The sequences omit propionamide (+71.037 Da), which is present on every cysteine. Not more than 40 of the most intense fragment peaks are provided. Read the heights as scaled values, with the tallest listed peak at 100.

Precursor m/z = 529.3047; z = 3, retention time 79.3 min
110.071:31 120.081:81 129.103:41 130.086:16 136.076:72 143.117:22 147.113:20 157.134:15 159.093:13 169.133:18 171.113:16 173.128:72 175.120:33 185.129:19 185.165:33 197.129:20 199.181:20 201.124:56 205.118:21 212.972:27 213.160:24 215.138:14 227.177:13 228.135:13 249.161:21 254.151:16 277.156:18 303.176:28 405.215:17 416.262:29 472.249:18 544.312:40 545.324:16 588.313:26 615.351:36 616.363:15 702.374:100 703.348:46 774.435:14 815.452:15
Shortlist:
- SLVILNMISASGGPVK (90%)
Modified residues: none
Monoisotopic mass: 1584.8909 Da
Error: +0.9 ppm
Bond coverage: 6 of 15
Taxon: Bos taurus
Fragment annotation: 129.103 is y1-H2O, 130.086 is y1-NH3, 147.113 is y1, 173.128 is a2, 201.124 is b2, 254.151 is internal GPV, 544.312 is y6, 615.351 is y7, 702.374 is y8, 815.452 is y9

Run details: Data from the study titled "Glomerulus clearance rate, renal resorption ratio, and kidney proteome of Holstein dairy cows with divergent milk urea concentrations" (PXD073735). Organism of origin: Bos taurus. Conditions of this sample: strain: German Holstein; material: kidney cortex and medulla; medium: total mixed ration, 15% crude protein. Digestion enzyme: trypsin. The instrument was Q Exactive HF.